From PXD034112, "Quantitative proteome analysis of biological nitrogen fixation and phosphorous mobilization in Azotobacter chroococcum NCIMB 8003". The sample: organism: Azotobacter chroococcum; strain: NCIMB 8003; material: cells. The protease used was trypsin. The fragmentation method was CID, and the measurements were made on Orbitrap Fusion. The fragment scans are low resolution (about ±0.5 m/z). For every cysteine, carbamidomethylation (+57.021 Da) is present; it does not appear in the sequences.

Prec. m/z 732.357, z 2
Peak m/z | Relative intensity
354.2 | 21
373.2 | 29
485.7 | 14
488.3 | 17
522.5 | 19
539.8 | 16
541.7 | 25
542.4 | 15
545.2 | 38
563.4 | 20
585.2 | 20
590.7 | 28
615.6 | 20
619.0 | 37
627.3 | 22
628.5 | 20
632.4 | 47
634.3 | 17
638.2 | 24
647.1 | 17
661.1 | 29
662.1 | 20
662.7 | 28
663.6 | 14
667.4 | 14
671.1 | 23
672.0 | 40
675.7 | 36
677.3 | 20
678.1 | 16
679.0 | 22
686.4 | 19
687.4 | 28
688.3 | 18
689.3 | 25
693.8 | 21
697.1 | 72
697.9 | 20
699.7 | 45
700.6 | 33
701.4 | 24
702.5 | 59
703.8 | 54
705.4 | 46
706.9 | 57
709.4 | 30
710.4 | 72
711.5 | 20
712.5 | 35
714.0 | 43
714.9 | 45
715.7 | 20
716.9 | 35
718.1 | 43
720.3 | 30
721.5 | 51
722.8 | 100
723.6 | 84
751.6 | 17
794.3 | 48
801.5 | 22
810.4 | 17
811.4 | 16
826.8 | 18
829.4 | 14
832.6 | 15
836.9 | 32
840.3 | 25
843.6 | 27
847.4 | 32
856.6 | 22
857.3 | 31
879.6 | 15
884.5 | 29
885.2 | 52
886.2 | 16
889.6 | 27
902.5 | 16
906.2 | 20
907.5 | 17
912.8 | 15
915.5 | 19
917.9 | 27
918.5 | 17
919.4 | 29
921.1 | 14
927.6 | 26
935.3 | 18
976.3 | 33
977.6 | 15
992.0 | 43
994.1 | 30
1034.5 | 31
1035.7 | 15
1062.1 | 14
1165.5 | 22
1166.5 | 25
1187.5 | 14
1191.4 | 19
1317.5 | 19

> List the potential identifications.
1. IGQMCDSDSPLLK (0.99)

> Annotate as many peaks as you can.
373.2	y3
705.4	b6
907.5	b8
1034.5	y9
1035.7	y9 iso1
1165.5	y10
1187.5	b11-NH3
1317.5	b12

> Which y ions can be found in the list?
y3, y9 and y10.

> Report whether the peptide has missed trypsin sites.
No site was missed.